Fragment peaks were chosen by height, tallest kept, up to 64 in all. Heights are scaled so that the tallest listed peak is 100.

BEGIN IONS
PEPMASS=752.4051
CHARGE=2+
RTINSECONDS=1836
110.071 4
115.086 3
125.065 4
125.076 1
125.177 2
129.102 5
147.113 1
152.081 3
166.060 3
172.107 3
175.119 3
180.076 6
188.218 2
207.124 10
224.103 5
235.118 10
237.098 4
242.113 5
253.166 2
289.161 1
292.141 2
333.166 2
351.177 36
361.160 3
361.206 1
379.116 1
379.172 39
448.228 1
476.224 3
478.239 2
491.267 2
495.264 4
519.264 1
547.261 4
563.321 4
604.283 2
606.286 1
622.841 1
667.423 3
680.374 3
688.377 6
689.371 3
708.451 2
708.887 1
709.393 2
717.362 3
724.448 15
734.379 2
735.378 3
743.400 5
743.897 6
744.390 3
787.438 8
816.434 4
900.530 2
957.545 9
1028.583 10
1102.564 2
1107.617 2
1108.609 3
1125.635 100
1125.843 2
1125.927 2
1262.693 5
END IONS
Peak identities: 110.071: imm. H, 175.119: y1, 207.124: int(PH-28), 224.103: b3-18, 235.118: int(PH), 242.113: b3, 289.161: y2, 292.141: int(GPH), 351.177: a4, 361.160: b4-18, 379.172: b4, 448.228: a5, 476.224: b5, 519.264: a6, 547.261: b6, 563.321: y11^2, 604.283: b7, 622.841: y12-18^2, 680.374: y13^2, 688.377: y6, 689.371: a8, 708.887: y14^2, 709.393: y14^2 iso1, 717.362: b8, 743.400: p-18^2, 743.897: p-17^2, 787.438: y7, 816.434: b9, 900.530: y8, 957.545: y9, 1028.583: y10, 1102.564: b12, 1107.617: y11-18, 1108.609: y11-17, 1125.635: y11, 1262.693: y12
Best match: SGPHPAGLVGTQINR
Confidence in the match: 0.99
Close rivals: none close
Modified residues: none | Elemental formula: C64H106N22O20 | Monoisotopic mass: 1502.7954 Da | Mass error: +0.2 ppm | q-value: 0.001 | Measured neutral mass: 1502.796 Da | Cleavage: one end was not made by the enzyme

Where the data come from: Sample species: Maribacter sp. MAR_2009_72. Sample conditions: strain: MAR_2009_72 (DSM 29384); material: cells; medium: HaHa_100V with 0.3 g/L casamino acids; treatment: galactose; dose: 2 g/L; time: harvest at OD600 0.25. The proteins underwent trypsin digestion. MS instrument: Q Exactive HF | fragmentation: HCD.